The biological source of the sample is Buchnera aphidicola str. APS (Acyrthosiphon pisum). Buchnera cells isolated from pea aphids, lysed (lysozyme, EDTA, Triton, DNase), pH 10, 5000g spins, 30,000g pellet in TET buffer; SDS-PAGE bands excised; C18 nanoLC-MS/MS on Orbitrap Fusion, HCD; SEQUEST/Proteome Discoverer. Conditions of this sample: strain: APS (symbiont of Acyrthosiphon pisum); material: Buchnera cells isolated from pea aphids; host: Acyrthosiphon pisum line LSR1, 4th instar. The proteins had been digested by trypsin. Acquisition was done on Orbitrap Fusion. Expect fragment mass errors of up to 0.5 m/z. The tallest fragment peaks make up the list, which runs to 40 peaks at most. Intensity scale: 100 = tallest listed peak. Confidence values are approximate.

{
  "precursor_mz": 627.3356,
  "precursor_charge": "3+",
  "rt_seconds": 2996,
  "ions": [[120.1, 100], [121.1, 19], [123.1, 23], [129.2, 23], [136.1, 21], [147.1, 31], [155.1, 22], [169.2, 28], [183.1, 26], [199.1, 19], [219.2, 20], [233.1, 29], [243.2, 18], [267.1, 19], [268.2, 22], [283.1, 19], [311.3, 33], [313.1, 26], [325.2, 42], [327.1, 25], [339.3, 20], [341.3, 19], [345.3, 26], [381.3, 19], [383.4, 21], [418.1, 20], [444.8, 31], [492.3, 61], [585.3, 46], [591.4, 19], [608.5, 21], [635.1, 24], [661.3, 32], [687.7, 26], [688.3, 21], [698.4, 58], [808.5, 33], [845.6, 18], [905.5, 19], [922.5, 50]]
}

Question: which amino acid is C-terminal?
K (lysine).

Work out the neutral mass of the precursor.
1878.985 Da, the result of (m/z minus 1.00728) times 3.

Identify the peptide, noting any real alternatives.
NKLNDLFLNFENSLAK
Confidence: 0.99

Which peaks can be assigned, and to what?
  147.1 y1
  661.3 y6
  808.5 y7
  922.5 y8
  243.2 b2
  585.3 b5
  698.4 b6
  845.6 b7
  129.2 y1-H2O
  905.5 y8-NH3
  339.3 b3-NH3
  120.1 F immonium